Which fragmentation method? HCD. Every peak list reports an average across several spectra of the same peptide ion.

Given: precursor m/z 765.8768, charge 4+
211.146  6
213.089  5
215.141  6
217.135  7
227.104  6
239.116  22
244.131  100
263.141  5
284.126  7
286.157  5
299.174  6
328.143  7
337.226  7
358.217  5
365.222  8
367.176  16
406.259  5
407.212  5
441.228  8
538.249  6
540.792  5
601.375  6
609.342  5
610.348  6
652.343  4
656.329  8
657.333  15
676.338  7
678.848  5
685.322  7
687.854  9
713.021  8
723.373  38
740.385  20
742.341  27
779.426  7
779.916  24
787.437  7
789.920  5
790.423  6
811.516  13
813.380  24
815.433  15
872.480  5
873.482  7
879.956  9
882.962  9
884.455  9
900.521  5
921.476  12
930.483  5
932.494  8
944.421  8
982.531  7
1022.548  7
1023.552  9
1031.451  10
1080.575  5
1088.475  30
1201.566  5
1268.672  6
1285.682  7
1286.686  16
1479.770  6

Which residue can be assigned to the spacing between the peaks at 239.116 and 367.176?
Here the gap is 128.060, a match for glutamine (Q) with its residue mass of 128.059.

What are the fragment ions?
b15^2 at 723.373 | y10 at 1088.475 | y6 at 742.341 | y7 at 813.380 | b16^2 at 779.916 | b2 at 239.116 | b3 at 367.176 | b17^2 at 815.433 | b19-H2O^2 at 921.476 | y9 at 1031.451 | b18^2 at 879.956 | b14^2 at 687.854 | y8 at 944.421 | y5 at 685.322 | y4 at 538.249 | internal-TL at 215.141 | b19^2 at 930.483 | b14-H2O^2 at 678.848 | y3 at 407.212 | y11 at 1201.566

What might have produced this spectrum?
THQPFGLLHGGASAALAETLGSMAGFMMTR - 99%

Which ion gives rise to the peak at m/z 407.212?
The peak at m/z 407.212 is the ion y3, which here means the last 3 residues (MTR), charge 1+.

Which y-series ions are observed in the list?
y3, y4, y5, y6, y7, y8, y9, y10 and y11.

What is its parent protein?
Proofreading thioesterase EntH (entH, P0A8Y8), residues 46 to 75.